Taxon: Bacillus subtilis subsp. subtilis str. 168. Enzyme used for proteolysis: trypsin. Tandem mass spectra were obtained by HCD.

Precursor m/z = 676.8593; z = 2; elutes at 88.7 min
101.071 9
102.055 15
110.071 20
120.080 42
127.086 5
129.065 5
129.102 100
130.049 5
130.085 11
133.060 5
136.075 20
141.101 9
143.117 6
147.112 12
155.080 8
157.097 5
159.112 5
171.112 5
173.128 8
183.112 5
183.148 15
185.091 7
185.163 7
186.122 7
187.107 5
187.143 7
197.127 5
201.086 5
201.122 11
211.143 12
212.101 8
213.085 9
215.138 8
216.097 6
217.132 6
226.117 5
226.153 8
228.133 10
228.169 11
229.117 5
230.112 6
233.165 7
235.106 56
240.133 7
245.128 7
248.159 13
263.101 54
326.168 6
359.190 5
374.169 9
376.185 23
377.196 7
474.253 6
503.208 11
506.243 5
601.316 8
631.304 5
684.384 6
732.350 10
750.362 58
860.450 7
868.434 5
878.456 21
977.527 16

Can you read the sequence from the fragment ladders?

Precursor neutral mass is 1351.704 Da (m/z 676.8593, charge state 2+).

Start at 19.018 (water plus a proton) and follow the y series from the C-terminus:
y1 147.112: +128.094 = K
y2 248.159: +101.047 = T
y4 506.243: +258.084 = tentatively E + E
y6 750.362: +244.119 = possibly F + P, or L/I + M
y7 878.456: +128.094 = K
y8 977.527: +99.071 = V
From: last y ion; to: whole peptide (MH+); difference: 375.18 = a stretch that the mass alone does not identify

Take a proton (1.007) as the start and read the b series from the N-terminus:
b2 263.101: +262.094 = possibly D + F, or M + M
b3 376.185: +113.084 = L/I

So far the sequence reads <262.094>LVK<244.119><258.084>TK, with masses in place of the unread parts. L stands for leucine or isoleucine, which have the same mass.

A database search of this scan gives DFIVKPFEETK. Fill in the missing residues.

DF weighs 262.095, for the gap of 262.094.
PF weighs 244.121, for the gap of 244.119.
EE weighs 258.085, for the gap of 258.084.
The peptide's calculated mass is 1351.702 Da.

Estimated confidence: 0.99
Fragment ions: 129.102 (y(1)-H2O) | 750.362 (y(6)) | 235.106 (a(2)) | 263.101 (b(2)) | 120.080 (Imm-F) | 376.185 (b(3)) | 878.456 (y(7)) | 977.527 (y(8)) | 102.055 (Imm-E) | 248.159 (y(2)) | 147.112 (y(1)) | 503.208 (PFEE internal) | 130.085 (y(1)-NH3) | 228.169 (VK internal) | 732.350 (y(6)-H2O) | 374.169 (PFE internal) | 226.153 (KP internal) | 245.128 (PF internal) | 860.450 (y(7)-H2O) | 217.132 (PF-CO internal) | 506.243 (y(4)) | 359.190 (y(3)-H2O)